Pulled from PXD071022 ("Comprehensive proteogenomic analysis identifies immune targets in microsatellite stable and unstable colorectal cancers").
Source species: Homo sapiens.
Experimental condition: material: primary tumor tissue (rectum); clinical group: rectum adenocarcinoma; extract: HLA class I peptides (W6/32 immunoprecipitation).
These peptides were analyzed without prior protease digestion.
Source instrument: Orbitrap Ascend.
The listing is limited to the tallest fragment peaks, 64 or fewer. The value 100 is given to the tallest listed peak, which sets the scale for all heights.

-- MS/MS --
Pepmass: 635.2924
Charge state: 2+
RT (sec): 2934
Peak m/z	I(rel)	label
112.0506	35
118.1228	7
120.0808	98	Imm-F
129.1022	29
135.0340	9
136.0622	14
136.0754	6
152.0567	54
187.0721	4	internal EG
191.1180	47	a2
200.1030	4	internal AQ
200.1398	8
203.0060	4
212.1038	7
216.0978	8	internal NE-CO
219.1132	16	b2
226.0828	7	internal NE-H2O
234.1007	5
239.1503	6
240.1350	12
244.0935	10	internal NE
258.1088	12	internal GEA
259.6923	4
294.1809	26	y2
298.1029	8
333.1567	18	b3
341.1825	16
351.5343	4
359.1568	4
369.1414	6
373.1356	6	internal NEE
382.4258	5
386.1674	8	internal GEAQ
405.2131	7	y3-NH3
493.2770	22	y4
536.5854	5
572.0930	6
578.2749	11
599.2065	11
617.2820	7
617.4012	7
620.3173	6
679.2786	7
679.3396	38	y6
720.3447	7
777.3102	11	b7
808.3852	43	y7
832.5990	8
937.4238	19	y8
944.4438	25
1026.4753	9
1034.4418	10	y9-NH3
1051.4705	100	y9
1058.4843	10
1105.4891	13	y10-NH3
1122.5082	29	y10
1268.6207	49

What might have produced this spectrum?
  FANEEGEAQKF (high, 99%)

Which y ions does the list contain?
y2, y4, y6, y7, y8, y9 and y10.

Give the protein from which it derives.
Antigen peptide transporter 1 (TAP1, Q03518), residues 380 to 390.